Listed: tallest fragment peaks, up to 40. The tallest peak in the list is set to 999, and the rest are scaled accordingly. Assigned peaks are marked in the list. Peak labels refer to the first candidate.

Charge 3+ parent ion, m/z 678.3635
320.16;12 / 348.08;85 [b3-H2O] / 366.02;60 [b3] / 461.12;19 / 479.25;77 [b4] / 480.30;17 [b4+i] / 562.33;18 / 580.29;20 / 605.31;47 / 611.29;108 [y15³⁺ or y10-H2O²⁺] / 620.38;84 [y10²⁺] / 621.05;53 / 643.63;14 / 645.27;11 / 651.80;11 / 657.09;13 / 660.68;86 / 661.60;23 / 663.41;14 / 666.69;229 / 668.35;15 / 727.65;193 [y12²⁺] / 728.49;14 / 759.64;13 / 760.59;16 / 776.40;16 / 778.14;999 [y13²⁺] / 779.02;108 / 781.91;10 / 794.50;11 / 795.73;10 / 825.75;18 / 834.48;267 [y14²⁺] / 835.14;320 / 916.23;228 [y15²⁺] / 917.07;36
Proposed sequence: DSYITTLNVFQAYTLKR
Match confidence: good
Modified residues: none
Monoisotopic mass: 2032.0629 Da
Precursor error: +2.8 ppm
Share of listed intensity explained: 65%
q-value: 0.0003
Measured neutral mass: 2032.069 Da

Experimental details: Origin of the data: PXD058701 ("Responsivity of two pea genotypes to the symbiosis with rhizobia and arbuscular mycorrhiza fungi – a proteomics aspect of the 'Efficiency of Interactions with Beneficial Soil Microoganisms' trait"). organism=Lathyrus oleraceus. Conditions of this sample: strain: k-3358 (low responsive); material: root; treatment: non-inoculated control; time: 4 weeks growth; medium: non-sterile soil. Digestion was done with trypsin. Setup: LTQ Orbitrap, CID. MS2 resolution: low (0.5 m/z tolerance).